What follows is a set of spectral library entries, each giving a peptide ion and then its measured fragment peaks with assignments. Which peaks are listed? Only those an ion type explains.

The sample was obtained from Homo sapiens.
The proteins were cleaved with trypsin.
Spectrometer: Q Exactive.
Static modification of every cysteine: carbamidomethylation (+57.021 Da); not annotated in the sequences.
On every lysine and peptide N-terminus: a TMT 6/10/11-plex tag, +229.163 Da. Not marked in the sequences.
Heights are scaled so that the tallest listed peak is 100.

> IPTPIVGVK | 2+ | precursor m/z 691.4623
```
mz 230.170 intensity 100 "intact tag"
mz 310.213 intensity 2 "PIV internal"
mz 312.193 intensity 2 "TPI internal"
mz 315.260 intensity 22 "a1"
mz 343.255 intensity 18 "b1"
mz 367.234 intensity 3 "PIVG internal"
mz 376.276 intensity 14 "y1"
mz 409.244 intensity 3 "PTPI internal"
mz 440.307 intensity 2 "b2"
mz 475.346 intensity 3 "y2"
mz 532.367 intensity 18 "y3"
mz 541.355 intensity 2 "b3"
mz 631.436 intensity 13 "y4"
mz 723.499 intensity 1 "a5"
mz 744.522 intensity 2 "y5"
mz 751.493 intensity 1 "b5"
mz 841.574 intensity 10 "y6"
mz 1039.676 intensity 5 "y8"
```
Probability correct: 99%

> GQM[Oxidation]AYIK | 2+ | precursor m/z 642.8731
```
mz 136.076 intensity 3 "immonium Y"
mz 230.170 intensity 100 "intact tag"
mz 259.197 intensity 4 "a1"
mz 287.192 intensity 13 "b1"
mz 376.276 intensity 47 "y1"
mz 387.256 intensity 21 "a2"
mz 415.250 intensity 17 "b2"
mz 489.360 intensity 14 "y2"
mz 498.287 intensity 9 "b3-CH4SO"
mz 569.325 intensity 18 "b4-CH4SO"
mz 652.423 intensity 10 "y3"
mz 723.461 intensity 10 "y4"
mz 732.388 intensity 23 "b5-CH4SO"
mz 796.387 intensity 2 "b5"
mz 806.497 intensity 11 "y5-CH4SO"
mz 845.472 intensity 11 "b6-CH4SO"
mz 934.551 intensity 2 "y6-CH4SO"
```
Probability correct: 99%